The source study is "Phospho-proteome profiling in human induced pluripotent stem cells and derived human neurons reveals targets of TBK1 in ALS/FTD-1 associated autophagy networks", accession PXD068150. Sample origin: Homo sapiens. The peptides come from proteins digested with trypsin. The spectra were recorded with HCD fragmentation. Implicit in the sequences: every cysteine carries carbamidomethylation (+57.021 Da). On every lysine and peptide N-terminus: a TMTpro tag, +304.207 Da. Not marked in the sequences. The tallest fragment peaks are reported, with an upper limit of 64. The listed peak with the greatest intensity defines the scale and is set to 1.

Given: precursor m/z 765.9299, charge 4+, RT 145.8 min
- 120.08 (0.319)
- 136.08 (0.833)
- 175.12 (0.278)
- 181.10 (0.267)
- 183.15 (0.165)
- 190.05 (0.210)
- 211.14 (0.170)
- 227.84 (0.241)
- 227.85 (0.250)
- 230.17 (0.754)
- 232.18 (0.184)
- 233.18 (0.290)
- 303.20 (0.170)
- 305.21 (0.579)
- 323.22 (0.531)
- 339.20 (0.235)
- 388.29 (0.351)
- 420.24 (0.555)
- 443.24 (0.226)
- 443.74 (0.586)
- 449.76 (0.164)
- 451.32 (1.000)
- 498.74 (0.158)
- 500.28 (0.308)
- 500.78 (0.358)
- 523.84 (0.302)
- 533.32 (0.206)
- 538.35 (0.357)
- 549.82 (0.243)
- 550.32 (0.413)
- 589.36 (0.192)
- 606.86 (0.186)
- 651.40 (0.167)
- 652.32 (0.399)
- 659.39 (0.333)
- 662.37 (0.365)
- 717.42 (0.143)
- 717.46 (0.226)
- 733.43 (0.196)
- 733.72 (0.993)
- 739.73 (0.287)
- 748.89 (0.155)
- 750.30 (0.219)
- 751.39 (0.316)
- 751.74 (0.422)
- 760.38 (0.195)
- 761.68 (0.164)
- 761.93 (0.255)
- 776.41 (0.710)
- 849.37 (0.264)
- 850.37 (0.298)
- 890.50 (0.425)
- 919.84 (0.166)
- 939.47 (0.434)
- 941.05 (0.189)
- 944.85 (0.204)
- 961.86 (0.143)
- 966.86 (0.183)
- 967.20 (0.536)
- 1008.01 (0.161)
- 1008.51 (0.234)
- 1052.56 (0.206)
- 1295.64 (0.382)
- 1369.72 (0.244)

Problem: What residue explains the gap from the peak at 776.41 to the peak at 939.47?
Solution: A gap of 163.06 fits tyrosine (Y), residue mass 163.06.

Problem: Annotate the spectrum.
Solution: Imm-Y = 136.08 | whole tag = 305.21 | b1 = 420.24 | y1 = 451.32 | y3^2 = 523.84 | b2 = 533.32 | y7^3 = 589.36 | b3 = 662.37 | p-NH3^4 = 761.68 | p-NH3^4 isotope = 761.93 | b4 = 776.41 | b5 = 939.47 | y8^2 = 941.05 | b12^2 = 1008.01 | b12^2 isotope = 1008.51 | b6 = 1052.56 | b8 = 1295.64

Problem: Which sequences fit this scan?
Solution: DIENYIQDGKDDYKK (prob. 0.99)